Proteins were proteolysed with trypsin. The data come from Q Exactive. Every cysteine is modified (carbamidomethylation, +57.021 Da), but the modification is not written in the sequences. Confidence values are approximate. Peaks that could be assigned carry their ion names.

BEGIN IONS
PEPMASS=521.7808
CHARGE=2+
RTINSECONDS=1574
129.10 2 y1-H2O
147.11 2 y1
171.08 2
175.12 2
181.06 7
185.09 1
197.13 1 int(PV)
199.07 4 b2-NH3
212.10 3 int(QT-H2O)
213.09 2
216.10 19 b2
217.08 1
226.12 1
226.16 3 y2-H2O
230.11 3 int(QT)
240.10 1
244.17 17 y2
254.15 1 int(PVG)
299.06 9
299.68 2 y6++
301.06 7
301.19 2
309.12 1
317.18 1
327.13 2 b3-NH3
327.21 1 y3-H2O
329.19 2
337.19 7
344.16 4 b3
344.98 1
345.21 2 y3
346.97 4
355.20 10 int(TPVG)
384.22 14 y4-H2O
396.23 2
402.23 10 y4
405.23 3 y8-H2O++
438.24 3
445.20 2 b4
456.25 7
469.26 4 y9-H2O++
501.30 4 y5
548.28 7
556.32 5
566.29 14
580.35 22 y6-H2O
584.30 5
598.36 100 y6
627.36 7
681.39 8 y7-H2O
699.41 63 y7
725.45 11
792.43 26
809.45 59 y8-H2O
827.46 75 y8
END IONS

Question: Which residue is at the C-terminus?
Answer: K, lysine.

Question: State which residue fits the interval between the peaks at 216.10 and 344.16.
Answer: A gap of 128.06 fits glutamine (Q), residue mass 128.06.

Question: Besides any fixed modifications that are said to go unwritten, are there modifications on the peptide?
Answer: No modifications to list.

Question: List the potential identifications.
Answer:
* SQQTPVGTPK, probability 99%

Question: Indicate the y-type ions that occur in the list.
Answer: y1, y2, y3, y4, y5, y6, y7 and y8.

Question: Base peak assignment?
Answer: The ion y6 gives the peak at m/z 598.36; it corresponds to the last 6 residues (PVGTPK), charge 1+.

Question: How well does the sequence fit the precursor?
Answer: Expected m/z 521.7800; deviation +1.5 ppm.

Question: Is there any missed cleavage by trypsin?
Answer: No missed cleavages.